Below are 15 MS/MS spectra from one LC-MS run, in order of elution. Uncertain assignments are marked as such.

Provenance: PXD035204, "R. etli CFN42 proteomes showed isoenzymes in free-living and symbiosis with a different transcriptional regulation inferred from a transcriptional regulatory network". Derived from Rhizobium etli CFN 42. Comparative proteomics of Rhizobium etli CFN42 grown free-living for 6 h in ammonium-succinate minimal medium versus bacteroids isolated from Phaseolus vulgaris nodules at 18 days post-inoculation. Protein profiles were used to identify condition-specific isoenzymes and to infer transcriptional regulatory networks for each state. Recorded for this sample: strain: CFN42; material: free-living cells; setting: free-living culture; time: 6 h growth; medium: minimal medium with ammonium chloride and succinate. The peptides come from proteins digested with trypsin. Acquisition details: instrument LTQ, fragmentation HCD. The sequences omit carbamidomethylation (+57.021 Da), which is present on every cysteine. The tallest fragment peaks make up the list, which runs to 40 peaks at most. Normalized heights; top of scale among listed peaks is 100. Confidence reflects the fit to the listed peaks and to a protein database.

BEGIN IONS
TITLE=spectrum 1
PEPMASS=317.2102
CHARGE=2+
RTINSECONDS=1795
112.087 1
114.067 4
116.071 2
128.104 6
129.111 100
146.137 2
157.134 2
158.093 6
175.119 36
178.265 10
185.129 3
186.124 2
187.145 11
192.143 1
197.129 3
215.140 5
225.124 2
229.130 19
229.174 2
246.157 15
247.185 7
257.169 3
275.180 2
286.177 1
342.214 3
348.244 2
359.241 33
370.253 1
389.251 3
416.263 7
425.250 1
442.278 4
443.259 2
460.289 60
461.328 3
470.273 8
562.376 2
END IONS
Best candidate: none found
Observed mass: 632.406 Da

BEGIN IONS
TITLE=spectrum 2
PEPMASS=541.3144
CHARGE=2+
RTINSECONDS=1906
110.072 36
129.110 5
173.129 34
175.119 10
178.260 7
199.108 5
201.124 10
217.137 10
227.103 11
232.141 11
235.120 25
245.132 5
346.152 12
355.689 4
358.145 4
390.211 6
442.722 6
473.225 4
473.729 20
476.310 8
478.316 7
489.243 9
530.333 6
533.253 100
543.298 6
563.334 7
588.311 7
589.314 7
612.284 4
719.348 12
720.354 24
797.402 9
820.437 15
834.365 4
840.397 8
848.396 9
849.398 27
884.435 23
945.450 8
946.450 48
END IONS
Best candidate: unknown
Observed mass: 1080.614 Da

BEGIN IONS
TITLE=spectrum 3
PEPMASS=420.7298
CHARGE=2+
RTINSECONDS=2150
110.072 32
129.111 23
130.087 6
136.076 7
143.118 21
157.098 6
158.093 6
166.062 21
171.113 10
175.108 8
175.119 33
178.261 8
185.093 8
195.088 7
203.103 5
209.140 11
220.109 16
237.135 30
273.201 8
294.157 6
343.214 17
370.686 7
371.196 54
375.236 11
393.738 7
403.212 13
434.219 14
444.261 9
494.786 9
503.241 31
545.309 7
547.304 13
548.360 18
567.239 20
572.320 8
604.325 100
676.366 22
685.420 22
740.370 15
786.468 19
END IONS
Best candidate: VHGIAMGR [0.95]
PTMs: none
Precursor error: +1.7 ppm
Observed mass: 839.445 Da
Annotation:
- 175.119: y1+
- 434.219: y4+
- 547.304: y5+
- 604.325: y6+
- 371.196: y7++
- 237.135: b2+
- 294.157: b3+
- 158.093: y1-NH3+
- 209.140: a2+
- 143.118: int(GI-CO)
- 171.113: int(GI)
- 195.088: int(HG)
- 110.072: Imm-H

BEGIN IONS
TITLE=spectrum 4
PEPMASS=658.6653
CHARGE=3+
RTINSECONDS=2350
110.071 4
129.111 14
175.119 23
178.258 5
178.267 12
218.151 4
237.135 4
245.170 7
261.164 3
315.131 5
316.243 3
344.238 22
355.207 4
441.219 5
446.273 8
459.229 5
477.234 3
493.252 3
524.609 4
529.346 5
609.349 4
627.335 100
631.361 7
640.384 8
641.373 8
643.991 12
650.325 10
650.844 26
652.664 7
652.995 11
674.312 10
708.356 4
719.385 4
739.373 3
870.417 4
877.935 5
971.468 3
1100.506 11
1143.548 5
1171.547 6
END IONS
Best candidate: TTAERDPYAASNAPRPTR [0.60]
Observed mass: 1972.974 Da
Annotation:
- 175.119: y1+
- 650.844: y12++
- 708.356: y13++
- 674.312: b6+
- 355.207: y3-H2O+
- 609.349: y5-NH3+
- 877.935: y16-NH3++
- 652.664: p-H2O+++
- 652.995: p-NH3+++

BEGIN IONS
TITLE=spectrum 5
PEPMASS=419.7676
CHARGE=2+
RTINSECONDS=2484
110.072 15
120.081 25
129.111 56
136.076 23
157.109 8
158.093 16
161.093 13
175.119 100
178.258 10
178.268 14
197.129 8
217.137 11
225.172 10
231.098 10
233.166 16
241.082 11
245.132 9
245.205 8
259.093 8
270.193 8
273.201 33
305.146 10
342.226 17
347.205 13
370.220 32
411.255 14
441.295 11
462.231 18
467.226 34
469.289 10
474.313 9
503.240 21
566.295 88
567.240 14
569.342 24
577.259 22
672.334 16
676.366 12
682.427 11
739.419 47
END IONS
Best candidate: RLPPLSR [0.65]
Observed mass: 837.521 Da
Annotation:
- 175.119: y1+
- 569.342: y5+
- 682.427: y6+
- 270.193: b2+
- 157.109: y1-H2O+
- 158.093: y1-NH3+
- 411.255: p-NH3++

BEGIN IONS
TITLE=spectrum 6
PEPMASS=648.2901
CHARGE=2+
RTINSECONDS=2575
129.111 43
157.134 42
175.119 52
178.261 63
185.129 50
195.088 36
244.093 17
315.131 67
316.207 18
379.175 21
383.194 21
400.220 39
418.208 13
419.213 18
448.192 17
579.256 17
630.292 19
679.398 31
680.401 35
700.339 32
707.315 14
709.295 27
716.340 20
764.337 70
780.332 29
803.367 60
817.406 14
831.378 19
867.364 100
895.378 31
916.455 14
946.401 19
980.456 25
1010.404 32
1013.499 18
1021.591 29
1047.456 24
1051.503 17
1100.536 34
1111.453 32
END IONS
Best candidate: unknown
Observed mass: 1294.566 Da

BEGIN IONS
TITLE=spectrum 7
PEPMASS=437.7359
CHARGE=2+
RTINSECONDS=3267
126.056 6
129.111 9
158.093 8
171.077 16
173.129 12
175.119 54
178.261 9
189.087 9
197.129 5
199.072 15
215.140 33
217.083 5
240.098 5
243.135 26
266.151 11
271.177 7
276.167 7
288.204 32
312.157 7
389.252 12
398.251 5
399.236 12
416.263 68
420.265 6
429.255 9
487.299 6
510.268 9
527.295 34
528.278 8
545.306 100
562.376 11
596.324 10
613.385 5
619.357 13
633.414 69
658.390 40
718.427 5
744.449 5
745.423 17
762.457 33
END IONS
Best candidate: ESLEQLR [0.98]
PTMs: none
Precursor error: +1.9 ppm
Observed mass: 873.457 Da
Annotation:
- 175.119: y1+
- 288.204: y2+
- 416.263: y3+
- 545.306: y4+
- 658.390: y5+
- 745.423: y6+
- 217.083: b2+
- 158.093: y1-NH3+
- 271.177: y2-NH3+
- 398.251: y3-H2O+
- 399.236: y3-NH3+
- 527.295: y4-H2O+
- 528.278: y4-NH3+
- 199.072: b2-H2O+
- 312.157: b3-H2O+
- 189.087: a2+
- 215.140: int(LE-CO)
- 243.135: int(LE)

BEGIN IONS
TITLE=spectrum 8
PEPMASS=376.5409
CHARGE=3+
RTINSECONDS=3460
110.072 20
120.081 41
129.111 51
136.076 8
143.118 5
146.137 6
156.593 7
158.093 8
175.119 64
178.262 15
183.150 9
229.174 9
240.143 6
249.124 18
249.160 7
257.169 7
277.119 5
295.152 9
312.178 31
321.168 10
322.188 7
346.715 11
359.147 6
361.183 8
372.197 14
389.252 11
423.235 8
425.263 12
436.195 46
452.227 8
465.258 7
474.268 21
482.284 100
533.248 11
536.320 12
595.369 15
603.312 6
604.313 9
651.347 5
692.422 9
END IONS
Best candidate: RPNYATIHR [0.25]
Observed mass: 1126.601 Da
Annotation:
- 175.119: y1+
- 312.178: y2+
- 156.593: y2++
- 425.263: y3+
- 158.093: y1-NH3+
- 295.152: y2-NH3+
- 372.197: y6-NH3++
- 423.235: int(ATIH)
- 110.072: Imm-H
- 136.076: Imm-Y

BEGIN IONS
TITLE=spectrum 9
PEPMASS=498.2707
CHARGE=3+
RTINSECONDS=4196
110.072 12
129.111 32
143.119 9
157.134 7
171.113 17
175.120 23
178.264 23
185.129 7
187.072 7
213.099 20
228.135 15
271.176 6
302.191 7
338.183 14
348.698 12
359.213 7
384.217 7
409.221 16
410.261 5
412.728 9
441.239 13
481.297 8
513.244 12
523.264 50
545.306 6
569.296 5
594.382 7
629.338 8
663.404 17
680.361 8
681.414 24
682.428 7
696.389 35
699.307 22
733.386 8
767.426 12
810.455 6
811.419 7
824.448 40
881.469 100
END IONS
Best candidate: no reliable match
Observed mass: 1491.790 Da

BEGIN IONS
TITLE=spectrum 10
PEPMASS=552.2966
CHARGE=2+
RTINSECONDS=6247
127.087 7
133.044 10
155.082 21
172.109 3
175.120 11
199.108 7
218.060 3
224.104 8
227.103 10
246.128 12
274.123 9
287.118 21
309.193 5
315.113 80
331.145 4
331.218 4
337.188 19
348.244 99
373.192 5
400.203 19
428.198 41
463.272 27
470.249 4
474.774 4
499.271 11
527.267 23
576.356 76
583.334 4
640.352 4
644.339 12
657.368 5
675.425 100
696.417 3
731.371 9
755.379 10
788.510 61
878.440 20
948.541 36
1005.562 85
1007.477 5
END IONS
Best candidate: FDALTGLPNR [0.30]
Observed mass: 1102.579 Da
Annotation:
- 175.120: y1+
- 657.368: y6+
- 640.352: y6-NH3+
- 470.249: y9-NH3++

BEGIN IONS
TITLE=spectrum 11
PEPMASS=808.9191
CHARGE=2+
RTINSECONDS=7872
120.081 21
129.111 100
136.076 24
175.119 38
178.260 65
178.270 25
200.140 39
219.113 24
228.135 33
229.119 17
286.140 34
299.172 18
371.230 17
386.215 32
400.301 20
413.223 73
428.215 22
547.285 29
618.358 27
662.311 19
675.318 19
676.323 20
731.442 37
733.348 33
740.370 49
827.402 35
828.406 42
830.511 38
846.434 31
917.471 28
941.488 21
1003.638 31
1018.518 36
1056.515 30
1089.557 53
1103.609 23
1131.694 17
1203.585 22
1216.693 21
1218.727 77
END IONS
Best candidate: unassigned
Observed mass: 1615.824 Da

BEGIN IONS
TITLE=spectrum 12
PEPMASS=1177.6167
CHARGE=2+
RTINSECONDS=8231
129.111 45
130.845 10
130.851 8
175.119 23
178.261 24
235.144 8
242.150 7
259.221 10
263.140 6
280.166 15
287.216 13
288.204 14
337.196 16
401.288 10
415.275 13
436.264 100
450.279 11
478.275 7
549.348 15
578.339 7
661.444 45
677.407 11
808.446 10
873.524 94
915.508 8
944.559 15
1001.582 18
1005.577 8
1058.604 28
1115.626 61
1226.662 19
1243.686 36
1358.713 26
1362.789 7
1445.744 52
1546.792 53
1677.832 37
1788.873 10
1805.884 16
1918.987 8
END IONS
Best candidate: no peptide assigned
Observed mass: 2353.219 Da

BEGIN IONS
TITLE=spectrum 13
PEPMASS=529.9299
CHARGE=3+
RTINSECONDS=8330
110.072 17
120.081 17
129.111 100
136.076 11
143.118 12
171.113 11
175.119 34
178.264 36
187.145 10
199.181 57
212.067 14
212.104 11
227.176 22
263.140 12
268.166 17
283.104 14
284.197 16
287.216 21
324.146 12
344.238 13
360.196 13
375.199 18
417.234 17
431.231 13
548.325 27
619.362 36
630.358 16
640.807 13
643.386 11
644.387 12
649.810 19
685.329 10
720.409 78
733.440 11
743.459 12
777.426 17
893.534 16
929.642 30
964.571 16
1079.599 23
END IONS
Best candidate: unidentified
Observed mass: 1586.768 Da

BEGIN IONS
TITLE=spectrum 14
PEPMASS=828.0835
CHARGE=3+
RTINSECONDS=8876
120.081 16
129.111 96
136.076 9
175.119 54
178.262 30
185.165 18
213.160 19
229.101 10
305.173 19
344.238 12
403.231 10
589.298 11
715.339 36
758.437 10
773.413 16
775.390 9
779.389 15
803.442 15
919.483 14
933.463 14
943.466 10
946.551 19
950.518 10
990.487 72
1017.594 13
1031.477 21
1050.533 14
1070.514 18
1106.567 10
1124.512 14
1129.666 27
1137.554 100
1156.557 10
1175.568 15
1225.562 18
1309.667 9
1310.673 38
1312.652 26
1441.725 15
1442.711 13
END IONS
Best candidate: no confident match
Observed mass: 2481.229 Da

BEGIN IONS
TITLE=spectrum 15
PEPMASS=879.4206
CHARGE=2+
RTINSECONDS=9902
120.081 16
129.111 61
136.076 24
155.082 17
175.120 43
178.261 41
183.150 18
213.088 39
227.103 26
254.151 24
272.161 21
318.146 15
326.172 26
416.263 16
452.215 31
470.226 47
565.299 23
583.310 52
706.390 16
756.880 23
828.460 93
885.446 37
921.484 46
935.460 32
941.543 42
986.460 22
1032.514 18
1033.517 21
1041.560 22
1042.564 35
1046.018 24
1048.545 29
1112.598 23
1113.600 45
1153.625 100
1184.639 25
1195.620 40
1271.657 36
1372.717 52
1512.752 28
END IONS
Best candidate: NMPGYFLNDFAIAER [0.90]
PTMs: none
Precursor error: +1.3 ppm
Observed mass: 1756.827 Da
Annotation:
- 175.120: y1+
- 706.390: y6+
- 935.460: y8+
- 1048.545: y9+
- 1195.620: y10+
- 1512.752: y13+
- 756.880: y13++
- 120.081: Imm-F
- 136.076: Imm-Y